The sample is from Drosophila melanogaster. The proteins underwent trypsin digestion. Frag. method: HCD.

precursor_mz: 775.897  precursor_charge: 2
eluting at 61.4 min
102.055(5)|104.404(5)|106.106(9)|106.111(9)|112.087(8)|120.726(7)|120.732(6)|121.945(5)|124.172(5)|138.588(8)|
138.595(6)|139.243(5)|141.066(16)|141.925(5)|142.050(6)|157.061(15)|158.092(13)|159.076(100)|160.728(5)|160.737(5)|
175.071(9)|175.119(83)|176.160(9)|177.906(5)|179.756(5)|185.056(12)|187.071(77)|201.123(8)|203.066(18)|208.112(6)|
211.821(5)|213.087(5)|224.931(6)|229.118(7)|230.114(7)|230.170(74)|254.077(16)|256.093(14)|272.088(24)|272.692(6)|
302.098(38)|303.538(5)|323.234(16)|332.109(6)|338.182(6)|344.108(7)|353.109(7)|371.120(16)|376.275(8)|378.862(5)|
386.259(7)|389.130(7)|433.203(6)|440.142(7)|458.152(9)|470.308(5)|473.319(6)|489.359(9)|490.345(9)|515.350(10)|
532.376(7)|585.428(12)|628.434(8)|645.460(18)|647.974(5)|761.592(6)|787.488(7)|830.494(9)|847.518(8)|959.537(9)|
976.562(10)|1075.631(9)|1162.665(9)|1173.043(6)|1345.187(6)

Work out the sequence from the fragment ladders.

The precursor ion (m/z 775.897, charge 2+) has a neutral mass of 1549.779 Da.

Start at 19.018 (water plus a proton) and follow the y series from the C-terminus:
y1 175.119: +156.101 = R
y2 532.376: +357.257 = K(+229.16)
y3 645.460: +113.084 = L/I
y5 847.518: +202.058 = a gap that may be A + M, or D + S (this step gives no order)
y6 976.562: +129.044 = E
y7 1075.631: +99.069 = V
y8 1162.665: +87.034 = S
Going from the last y ion to the whole peptide (MH+): 388.12 = residues not identified by this step

b ions: N-terminus first, starting mass one proton (1.007):
b? 187.071: +186.064 = a gap that may be W, or A + D, or E + G (this step gives no order)
b? 302.098: +115.027 = D
b? 389.130: +87.032 = S

Partial sequence: [186.064]DSSVE[202.058]LK[+229.1629]R. L = Leu or Ile.

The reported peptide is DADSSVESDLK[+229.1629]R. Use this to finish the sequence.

186.064 = DA (calculated 186.064)
202.058 = SD (calculated 202.059)
The whole peptide comes to 1549.779 Da, against 1549.779 measured.

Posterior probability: 99%
Peak labels: 102.055 = imm. E | 112.087 = imm. R-NH3 | 157.061 = internal SS-H2O | 158.092 = y_1-NH3 | 159.076 = a_2 | 175.071 = internal SS | 175.119 = y_1 | 185.056 = internal DS-H2O | 187.071 = b_2 | 201.123 = internal VE-CO | 203.066 = internal DS | 229.118 = internal VE | 230.170 = intact tag | 302.098 = b_3 | 332.109 = internal ESD | 371.120 = b_4-H2O | 389.130 = b_4 | 458.152 = b_5-H2O | 515.350 = y_2-NH3 | 532.376 = y_2 | 628.434 = y_3-NH3 | 645.460 = y_3 | 830.494 = y_5-NH3 | 847.518 = y_5 | 959.537 = y_6-NH3 | 976.562 = y_6 | 1075.631 = y_7 | 1162.665 = y_8